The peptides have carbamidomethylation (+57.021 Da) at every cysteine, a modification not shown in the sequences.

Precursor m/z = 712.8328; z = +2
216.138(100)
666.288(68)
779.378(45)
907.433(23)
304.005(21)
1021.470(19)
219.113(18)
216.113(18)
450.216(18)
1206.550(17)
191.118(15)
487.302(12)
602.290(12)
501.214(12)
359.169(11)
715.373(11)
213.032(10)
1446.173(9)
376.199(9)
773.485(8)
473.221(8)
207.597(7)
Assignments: 450.216 = y4; 666.288 = y6 +SE; 779.378 = y7 +I; 907.433 = y8 +Q; 1021.470 = y9 +N; 1206.550 = y12 +GGA; 219.113 = b2 +FA; 602.290 = y6-CH4SO; 715.373 = y7-CH4SO; 501.214 = b6-NH3; 191.118 = a2
Best candidate: FAGGANQISEGM[Oxidation]AR
Probability correct: 0.90
Formula: C58H93N19O21S
Precursor mass error: -0.3 ppm
From protein: Amine oxidase [flavin-containing] (mao, Q6NSN2)
Protein positions: 211-224
Order taken from the database: F1-A2, G3-A5, S9-E10, G11-R14

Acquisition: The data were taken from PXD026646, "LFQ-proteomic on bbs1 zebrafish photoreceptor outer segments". The sample material stems from Danio rerio. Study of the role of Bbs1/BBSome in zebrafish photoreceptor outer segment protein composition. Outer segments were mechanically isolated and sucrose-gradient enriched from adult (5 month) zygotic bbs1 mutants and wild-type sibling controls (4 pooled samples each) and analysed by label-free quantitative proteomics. Outer segments isolated from dissected retinae, sucrose gradient enrichment, iST kit digestion (trypsin), iRT spike-in; nanoLC C18 (M-Class) on Q Exactive HF-X, DDA top20 HCD, label-free quantification. The sample: material: photoreceptor outer segments (retina); genotype: bbs1 knockout; time: adult, 5 months; extract: sucrose gradient enriched outer segments. For digestion, trypsin was used. The data were collected using HCD fragmentation.